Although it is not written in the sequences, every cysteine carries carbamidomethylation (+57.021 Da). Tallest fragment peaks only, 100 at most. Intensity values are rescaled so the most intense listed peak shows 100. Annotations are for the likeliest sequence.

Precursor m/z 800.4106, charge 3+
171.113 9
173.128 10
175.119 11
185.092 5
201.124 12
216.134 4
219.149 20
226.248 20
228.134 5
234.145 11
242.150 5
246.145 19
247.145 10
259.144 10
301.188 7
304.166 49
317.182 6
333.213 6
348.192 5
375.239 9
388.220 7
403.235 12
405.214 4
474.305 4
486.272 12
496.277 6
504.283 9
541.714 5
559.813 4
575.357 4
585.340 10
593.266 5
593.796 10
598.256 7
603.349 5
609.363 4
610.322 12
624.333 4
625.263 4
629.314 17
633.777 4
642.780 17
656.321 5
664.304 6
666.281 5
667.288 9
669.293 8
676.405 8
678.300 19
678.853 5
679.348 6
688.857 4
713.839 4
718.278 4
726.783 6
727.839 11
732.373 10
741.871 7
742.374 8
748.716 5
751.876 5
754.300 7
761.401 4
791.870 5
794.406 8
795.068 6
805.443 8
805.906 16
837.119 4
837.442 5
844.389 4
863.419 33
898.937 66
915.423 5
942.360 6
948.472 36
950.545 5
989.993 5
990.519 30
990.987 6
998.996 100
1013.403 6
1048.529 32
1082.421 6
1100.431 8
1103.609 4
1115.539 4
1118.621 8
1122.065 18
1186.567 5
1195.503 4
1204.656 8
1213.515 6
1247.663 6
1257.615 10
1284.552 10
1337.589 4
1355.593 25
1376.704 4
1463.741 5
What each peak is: 175.119 is y1 +R | 474.305 is y4 +SLV | 575.357 is y5 +T | 676.405 is y6 +T | 805.443 is y7 +E | 990.519 is y9 +GQ | 1118.621 is y10 +K | 559.813 is y10++ | 1247.663 is y11 +E | 624.333 is y11++ | 1376.704 is y12 +E | 688.857 is y12++ | 1463.741 is y13 +S | 732.373 is y13++ | 805.906 is y14++ +F | 863.419 is y15++ +D | 898.937 is y16++ +A | 948.472 is y17++ +V | 998.996 is y18++ +T | 1048.529 is y19++ +V | 1122.065 is y20++ +F | 304.166 is b3 +GVF | 403.235 is b4 +V | 504.283 is b5 +T | 603.349 is b6 +V | 989.993 is y18-H2O++ | 486.272 is b5-H2O | 585.340 is b6-H2O | 375.239 is a4 | 794.406 is parent-H2O+++ | 171.113 is int. VA | 173.128 is int. VT-CO | 201.124 is int. VT | 219.149 is int. VF-CO | 247.145 is int. VF | 348.192 is int. FVT
Interpretation: GVFVTVADFSEEKGQETTSLVR
Assignment confidence: high
Modified residues: none
Calculated monoisotopic mass: 2398.2016 Da
Precursor error: +3.5 ppm
Matched intensity: 56%
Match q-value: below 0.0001
Observed mass: 2398.210 Da

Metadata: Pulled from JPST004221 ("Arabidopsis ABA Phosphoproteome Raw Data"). Taxonomy: Arabidopsis thaliana. Recorded for this sample: strain: Col-0; genotype: wild type; material: shoot; treatment: abscisic acid (ABA); dose: 50 µM; time: 90 min; extract: phosphopeptide enrichment (HAMMOC). The digest was prepared with trypsin. Recorded with HCD fragmentation (instrument: Q Exactive).